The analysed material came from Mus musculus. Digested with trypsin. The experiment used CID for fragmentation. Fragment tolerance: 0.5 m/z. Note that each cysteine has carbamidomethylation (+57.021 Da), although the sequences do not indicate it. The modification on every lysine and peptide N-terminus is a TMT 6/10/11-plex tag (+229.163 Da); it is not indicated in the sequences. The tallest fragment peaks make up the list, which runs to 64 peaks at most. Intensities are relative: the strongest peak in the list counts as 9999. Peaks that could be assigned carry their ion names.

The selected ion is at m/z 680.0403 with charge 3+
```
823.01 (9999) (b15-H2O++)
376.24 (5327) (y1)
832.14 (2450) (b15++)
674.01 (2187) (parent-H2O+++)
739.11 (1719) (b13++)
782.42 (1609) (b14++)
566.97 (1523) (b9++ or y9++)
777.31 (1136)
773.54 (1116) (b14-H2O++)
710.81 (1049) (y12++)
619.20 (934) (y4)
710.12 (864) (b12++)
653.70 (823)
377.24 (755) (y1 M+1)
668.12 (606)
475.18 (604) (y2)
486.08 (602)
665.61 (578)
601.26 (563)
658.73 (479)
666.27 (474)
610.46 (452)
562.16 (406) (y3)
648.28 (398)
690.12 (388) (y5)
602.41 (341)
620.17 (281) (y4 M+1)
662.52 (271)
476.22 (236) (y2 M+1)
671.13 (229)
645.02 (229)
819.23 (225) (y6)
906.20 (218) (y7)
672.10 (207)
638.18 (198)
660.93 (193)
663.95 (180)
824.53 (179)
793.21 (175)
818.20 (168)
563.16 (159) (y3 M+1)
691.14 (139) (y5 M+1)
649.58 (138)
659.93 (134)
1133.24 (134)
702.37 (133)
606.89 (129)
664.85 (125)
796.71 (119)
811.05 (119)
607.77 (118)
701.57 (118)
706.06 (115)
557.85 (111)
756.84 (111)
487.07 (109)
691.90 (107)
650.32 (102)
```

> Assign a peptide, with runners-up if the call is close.
#1 TASESISNLSEAGSVK: 0.99

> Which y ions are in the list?
y1, y2, y3, y4, y5, y6, y7 and y12.